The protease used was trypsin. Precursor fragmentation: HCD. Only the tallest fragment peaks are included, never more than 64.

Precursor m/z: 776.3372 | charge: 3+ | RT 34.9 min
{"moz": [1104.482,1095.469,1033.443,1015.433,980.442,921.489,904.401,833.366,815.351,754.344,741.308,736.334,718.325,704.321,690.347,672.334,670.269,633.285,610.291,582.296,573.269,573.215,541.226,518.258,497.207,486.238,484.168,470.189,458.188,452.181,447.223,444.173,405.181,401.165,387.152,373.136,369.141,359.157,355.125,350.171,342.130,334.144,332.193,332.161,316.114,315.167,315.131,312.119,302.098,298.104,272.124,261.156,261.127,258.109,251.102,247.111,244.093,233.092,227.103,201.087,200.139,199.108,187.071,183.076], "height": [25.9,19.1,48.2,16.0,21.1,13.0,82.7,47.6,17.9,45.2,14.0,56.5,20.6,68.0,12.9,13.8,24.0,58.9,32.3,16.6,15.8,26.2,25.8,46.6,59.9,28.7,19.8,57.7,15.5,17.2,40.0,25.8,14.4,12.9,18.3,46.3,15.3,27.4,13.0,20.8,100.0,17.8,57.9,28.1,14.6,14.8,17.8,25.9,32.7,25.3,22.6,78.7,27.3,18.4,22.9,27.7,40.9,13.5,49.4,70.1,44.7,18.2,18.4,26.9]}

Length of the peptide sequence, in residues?
22 residues in total.

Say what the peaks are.
261.16: y2 +KN
332.19: y3 +A
447.22: y4 +D
518.26: y5 +A
633.29: y6 +D
704.32: y7 +A
833.37: y8 +E
904.40: y9 +A
1033.44: y10 +E
1104.48: y11 +A
251.10: b2 +YS
350.17: b3 +V
497.21: b4 +M[Oxidation]
610.29: b5 +L
754.34: b7 +GS
980.44: b9 +PE
1095.47: b10 +D
315.17: y3-NH3
815.35: y8-H2O
1015.43: y10-H2O
233.09: b2-H2O
332.16: b3-H2O
690.35: b7-CH4SO
736.33: b7-H2O
582.30: a5
183.08: int AE-H2O
187.07: int AD
199.11: int PE-CO
200.14: int AK
201.09: int AE
227.10: int PE
244.09: int DQ
247.11: int VM[Oxidation]
258.11: int ADA
261.13: int M[Oxidation]L
272.12: int AEA
298.10: int EAD-H2O
302.10: int DAD
315.13: int DQA
316.11: int EAD
334.14: int SVM[Oxidation]
342.13: int PED
355.13: int EDQ-H2O
373.14: int EDQ
387.15: int AEAD
401.17: int AEAE
405.18: int M[Oxidation]LGS
444.17: int EDQA
470.19: int PEDQ
541.23: int PEDQA
670.27: int PEDQAE

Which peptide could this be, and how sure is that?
{"YSVM[Oxidation]LGSPEDQAEAEADADAKN": 0.99}